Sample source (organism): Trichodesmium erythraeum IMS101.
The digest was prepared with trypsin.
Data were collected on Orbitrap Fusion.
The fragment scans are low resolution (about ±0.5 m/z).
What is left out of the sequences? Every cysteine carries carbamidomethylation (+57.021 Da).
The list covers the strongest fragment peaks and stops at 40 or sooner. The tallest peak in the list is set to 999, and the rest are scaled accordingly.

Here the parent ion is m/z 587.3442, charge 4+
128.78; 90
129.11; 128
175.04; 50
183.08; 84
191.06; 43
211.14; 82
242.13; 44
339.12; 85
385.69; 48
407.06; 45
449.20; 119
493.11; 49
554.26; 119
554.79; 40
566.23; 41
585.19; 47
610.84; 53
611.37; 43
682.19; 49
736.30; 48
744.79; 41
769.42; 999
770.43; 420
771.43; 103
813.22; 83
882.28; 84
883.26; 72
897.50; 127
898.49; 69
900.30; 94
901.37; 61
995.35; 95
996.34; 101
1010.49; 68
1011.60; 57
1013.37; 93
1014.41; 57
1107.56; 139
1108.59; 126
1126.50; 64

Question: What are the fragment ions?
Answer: 175.04 is y1+; 191.06 is a2+; 407.06 is b7++; 449.20 is y8++; 554.26 is y10++; 585.19 is b5+; 610.84 is y11++; 769.42 is y7+; 770.43 is y7+ iso1; 813.22 is b7+; 882.28 is b8-H2O+; 897.50 is y8+; 898.49 is y8+ iso1; 900.30 is b8+; 901.37 is b8+ iso1; 995.35 is b9-H2O+; 996.34 is b9-NH3+; 1010.49 is y9+; 1013.37 is b9+; 1014.41 is b9+ iso1; 1107.56 is y10+; 1126.50 is b10+

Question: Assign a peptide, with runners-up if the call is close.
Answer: FADNHIDSIILPLKPGTLLLR - 99%

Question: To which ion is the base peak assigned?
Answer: The peak at m/z 769.42 is assigned to y7+, which represents the last 7 residues (PGTLLLR), charge 1+.

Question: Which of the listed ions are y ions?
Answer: y1, y7, y8, y9, y10 and y11.

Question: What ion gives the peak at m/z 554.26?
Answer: The peak at m/z 554.26 is assigned to y10++, which represents the last 10 residues (PLKPGTLLLR), charge 2+.